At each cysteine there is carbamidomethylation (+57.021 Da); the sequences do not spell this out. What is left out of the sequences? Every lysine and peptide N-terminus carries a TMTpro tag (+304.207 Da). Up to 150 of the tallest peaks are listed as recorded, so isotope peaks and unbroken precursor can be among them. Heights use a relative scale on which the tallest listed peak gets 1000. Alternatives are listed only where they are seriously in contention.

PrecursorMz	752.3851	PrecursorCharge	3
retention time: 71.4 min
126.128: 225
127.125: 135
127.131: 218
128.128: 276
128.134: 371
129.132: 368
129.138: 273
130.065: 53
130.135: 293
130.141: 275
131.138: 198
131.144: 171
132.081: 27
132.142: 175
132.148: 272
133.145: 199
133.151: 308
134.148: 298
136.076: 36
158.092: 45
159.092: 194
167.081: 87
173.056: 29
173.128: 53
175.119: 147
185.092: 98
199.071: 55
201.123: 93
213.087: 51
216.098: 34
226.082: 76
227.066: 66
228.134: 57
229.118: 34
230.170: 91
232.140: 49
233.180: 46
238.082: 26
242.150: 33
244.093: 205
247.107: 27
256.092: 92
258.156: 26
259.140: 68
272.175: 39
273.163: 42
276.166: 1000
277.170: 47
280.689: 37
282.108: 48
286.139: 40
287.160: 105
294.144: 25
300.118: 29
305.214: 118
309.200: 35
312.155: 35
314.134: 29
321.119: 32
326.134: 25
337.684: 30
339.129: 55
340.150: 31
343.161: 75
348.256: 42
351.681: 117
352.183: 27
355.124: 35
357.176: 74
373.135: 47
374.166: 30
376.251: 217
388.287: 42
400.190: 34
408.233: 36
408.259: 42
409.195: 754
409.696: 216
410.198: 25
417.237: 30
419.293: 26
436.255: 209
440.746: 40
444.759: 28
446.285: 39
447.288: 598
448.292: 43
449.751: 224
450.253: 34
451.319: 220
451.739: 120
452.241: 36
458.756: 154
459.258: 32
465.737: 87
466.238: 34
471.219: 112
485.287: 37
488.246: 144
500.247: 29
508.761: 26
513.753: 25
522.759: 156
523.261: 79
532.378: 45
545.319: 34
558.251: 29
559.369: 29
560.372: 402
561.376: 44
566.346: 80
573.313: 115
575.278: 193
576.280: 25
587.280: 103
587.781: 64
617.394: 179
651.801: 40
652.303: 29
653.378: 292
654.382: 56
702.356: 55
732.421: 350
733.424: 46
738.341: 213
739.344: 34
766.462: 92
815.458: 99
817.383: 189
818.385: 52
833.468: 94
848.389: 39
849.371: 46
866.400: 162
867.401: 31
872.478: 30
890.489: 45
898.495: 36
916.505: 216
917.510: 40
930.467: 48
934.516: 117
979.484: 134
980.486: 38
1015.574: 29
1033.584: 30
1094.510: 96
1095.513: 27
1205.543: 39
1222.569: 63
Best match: AAIGDTTVQDIQYSPDTR 99%
Elemental formula: C90[13C]7H156N24[15N]2O35
Share of listed intensity explained: 65%
Bonds covered: 16 of 17
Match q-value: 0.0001
Order not fixed by the main ion series: P15-D16
Annotation:
175.12	y1
276.17	y2
488.25	y4
575.28	y5
738.34	y6
866.40	y7
979.48	y8
1094.51	y9
1222.57	y10
848.39	y15(2+)
376.25	b1
447.29	b2
560.37	b3
617.39	b4
732.42	b5
833.47	b6
934.52	b7
1033.58	b8
158.09	y1-17
258.16	y2-18
259.14	y2-17
374.17	y3-17
471.22	y4-17
558.25	y5-17
849.37	y7-17
1205.54	y10-17
815.46	b6-18
916.51	b7-18
1015.57	b8-18
348.26	a1
419.29	a2
532.38	a3
167.08	int(SP-18)
173.06	int(GD)
173.13	int(TV-28)
185.09	int(SP)
201.12	int(TV)
213.09	int(PD)
216.10	int(QD-28)
228.13	int(VQ)
229.12	int(DI)
242.15	int(IQ)
244.09	int(QD)
282.11	int(SPD-18)
286.14	int(IGD)
300.12	int(SPD)
314.13	int(PDT)
343.16	int(VQD)
357.18	int(QDI)
136.08	Imm-Y
305.21	intact tag
126.13	tag reporter
127.13	tag reporter
127.13	tag reporter
128.13	tag reporter
128.13	tag reporter
129.13	tag reporter
129.14	tag reporter
130.14	tag reporter
130.14	tag reporter
131.14	tag reporter
131.14	tag reporter
132.14	tag reporter
132.15	tag reporter
133.15	tag reporter
133.15	tag reporter
134.15	tag reporter
277.17	y2 iso1
448.29	b2 iso1
561.38	b3 iso1
576.28	y5 iso1
733.42	b5 iso1
739.34	y6 iso1
867.40	y7 iso1
917.51	b7-18 iso1
980.49	y8 iso1
1095.51	y9 iso1

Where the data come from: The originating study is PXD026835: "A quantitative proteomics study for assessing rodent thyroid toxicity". organism=Rattus norvegicus. Protein digestion was performed with trypsin. Acquisition: HCD on Q Exactive HF.